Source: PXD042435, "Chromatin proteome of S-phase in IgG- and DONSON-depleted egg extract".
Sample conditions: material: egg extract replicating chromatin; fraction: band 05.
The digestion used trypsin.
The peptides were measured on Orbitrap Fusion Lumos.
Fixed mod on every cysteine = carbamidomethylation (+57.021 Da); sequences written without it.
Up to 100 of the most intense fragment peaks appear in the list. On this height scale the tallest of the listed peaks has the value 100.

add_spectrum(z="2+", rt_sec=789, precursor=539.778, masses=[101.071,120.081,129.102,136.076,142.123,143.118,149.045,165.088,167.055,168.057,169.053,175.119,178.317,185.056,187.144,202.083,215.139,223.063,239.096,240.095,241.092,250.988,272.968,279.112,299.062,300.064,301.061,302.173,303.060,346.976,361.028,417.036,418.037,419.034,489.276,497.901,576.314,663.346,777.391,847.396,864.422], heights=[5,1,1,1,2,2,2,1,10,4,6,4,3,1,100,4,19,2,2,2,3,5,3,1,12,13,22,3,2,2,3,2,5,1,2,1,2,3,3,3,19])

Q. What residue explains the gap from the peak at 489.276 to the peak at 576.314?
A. The gap comes to 87.038. The residue that fits is serine (S), residue mass 87.032.

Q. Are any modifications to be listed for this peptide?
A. No modifications to list.

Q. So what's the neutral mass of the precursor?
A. With 1.00728 as the proton mass, (m/z − 1.00728) × 2 = 1077.541 Da.

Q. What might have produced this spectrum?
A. TISNSSSINR (confidence 99%)

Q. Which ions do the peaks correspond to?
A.
* 175.119 = y1
* 187.144 = a2
* 202.083 = SN internal
* 215.139 = b2
* 302.173 = b3
* 489.276 = y4
* 576.314 = y5
* 663.346 = y6
* 777.391 = y7
* 847.396 = y8-NH3
* 864.422 = y8

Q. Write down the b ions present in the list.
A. b2 and b3.

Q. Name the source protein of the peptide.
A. Ubinuclein-2 isoform X1 (ubn2.S, A0A1L8GGN9), residues 1153 to 1162.

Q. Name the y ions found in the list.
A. y1, y4, y5, y6, y7 and y8.